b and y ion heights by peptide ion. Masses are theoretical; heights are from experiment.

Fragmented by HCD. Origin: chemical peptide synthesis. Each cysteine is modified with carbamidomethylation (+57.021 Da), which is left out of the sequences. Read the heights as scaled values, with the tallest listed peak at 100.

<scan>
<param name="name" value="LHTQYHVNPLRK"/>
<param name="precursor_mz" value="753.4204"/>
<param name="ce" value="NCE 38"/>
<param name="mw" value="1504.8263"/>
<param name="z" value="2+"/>
<m_z>147.113 251.150 303.214 352.198 432.264 480.257 513.351 513.796 627.394 628.349 643.320 680.368 696.878 726.462 780.379 863.521 1026.584 1154.643 1255.691</m_z>
<ab>4 100 6 16 3 6 17 3 21 3 6 6 14 20 5 33 33 28 47</ab>
<annotation>"y1" "b2" "y2" "b3" "y7^2" "b4" "y4" "y8^2" "y5" "y10^2" "b5" "b11^2" "y11^2" "y6" "b6" "y7" "y8" "y9" "y10"</annotation>
</scan>

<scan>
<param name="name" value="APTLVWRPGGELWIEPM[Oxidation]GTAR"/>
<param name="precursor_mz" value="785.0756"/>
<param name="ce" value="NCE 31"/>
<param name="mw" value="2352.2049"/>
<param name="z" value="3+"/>
<m_z>169.097 175.119 246.156 270.145 276.134 324.660 383.229 404.225 482.297 551.261 582.812 639.354 648.313 668.377 732.393 765.375 777.356 824.478 843.425 853.457 890.440 936.465 985.999 1035.573 1042.541 1076.519 1093.065 1141.591 1164.616 1189.603 1277.700 1463.779 1529.742 1576.863 1705.906</m_z>
<ab>37 12 7 43 3 46 26 12 16 7 4 11 100 5 9 6 61 17 15 4 47 69 71 4 41 16 56 3 23 4 34 12 4 3 3</ab>
<annotation>"b2" "y1" "y2" "b3" "y5^2" "y6^2" "b4" "y4" "b5" "y5" "b11^2" "b12^2" "y6" "b6" "b13^2" "y14^2" "y7" "b7" "y15^2" "b15^2" "y8" "y16^2" "y17^2" "b10" "y18^2" "y9" "y19^2" "y20^2" "b11" "y10" "b12" "b13" "y14" "b14" "b15"</annotation>
</scan>

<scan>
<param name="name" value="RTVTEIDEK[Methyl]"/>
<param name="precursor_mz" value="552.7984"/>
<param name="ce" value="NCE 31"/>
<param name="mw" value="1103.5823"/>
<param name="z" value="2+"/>
<m_z>161.128 290.171 405.198 518.282 587.315 700.399 748.372 815.426 847.441 944.468 948.488</m_z>
<ab>15 100 2 3 7 2 1 100 1 8 3</ab>
<annotation>"y1" "y2" "y3" "y4" "b5" "b6" "y6" "b7" "y7" "b8" "y8"</annotation>
</scan>

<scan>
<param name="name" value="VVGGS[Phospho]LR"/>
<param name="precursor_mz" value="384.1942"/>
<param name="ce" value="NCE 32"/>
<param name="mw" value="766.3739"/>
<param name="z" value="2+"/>
<m_z>175.119 199.144 256.166 288.203 334.660 569.244 668.313</m_z>
<ab>100 52 2 68 3 84 16</ab>
<annotation>"y1" "b2" "b3" "y2" "y6^2" "y5" "y6"</annotation>
</scan>

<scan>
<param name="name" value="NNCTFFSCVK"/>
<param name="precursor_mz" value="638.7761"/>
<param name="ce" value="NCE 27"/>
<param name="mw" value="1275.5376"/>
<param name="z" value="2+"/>
<m_z>147.113 229.093 246.181 389.124 394.194 406.212 490.171 493.244 524.733 581.755 637.240 640.312 784.308 787.381 888.428 1048.459 1162.502</m_z>
<ab>20 48 9 29 2 16 5 53 18 11 2 76 2 73 100 82 3</ab>
<annotation>"y1" "b2" "y2" "b3" "y6^2" "y3" "b4" "y4" "y8^2" "y9^2" "b5" "y5" "b6" "y6" "y7" "y8" "y9"</annotation>
</scan>

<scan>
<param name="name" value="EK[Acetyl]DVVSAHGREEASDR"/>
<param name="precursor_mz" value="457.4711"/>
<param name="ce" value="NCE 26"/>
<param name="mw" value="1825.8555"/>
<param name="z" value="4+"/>
<m_z>175.119 300.155 352.832 376.511 377.178 405.522 415.182 438.545 448.215 460.215 471.567 509.910 514.251 528.745 564.263 566.612 577.258 607.779 657.313 706.847 764.361</m_z>
<ab>7 3 16 5 2 36 2 59 2 19 20 100 3 28 20 8 1 88 57 1 1</ab>
<annotation>"y1" "b2" "y9^3" "y10^3" "y3" "y11^3" "b3" "y12^3" "y4" "y8^2" "y13^3" "y14^3" "b4" "y9^2" "y10^2" "y15^3" "y5" "y11^2" "y12^2" "y13^2" "y14^2"</annotation>
</scan>

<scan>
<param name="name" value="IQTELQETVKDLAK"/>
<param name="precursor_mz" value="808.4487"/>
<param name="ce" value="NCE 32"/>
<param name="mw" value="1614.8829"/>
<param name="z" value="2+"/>
<m_z>147.113 218.150 242.150 331.234 343.198 446.261 472.240 516.290 572.832 574.356 585.324 637.354 643.335 673.424 687.877 713.383 735.396 751.907 774.472 842.425 903.515 943.473 1031.573 1144.657 1273.700 1285.663 1374.747 1398.747 1469.785</m_z>
<ab>24 26 100 18 25 24 27 2 10 33 6 5 4 13 26 3 2 12 25 3 29 5 33 35 18 9 63 3 3</ab>
<annotation>"y1" "y2" "b2" "y3" "b3" "y4" "b4" "y9^2" "y10^2" "y5" "b5" "y11^2" "b11^2" "y6" "y12^2" "b6" "b13^2" "y13^2" "y7" "b7" "y8" "b8" "y9" "y10" "y11" "b11" "y12" "b12" "b13"</annotation>
</scan>

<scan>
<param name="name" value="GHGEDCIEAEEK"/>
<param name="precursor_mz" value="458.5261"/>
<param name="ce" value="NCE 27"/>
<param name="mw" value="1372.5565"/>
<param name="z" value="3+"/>
<m_z>147.113 195.088 248.593 276.155 328.608 359.685 381.152 385.150 405.198 476.235 496.179 605.278 656.209 718.362 769.293 898.336</m_z>
<ab>8 5 2 18 12 3 4 3 6 41 14 100 95 15 13 1</ab>
<annotation>"y1" "b2" "b5^2" "y2" "b6^2" "y6^2" "b4" "b7^2" "y3" "y4" "b5" "y5" "b6" "y6" "b7" "b8"</annotation>
</scan>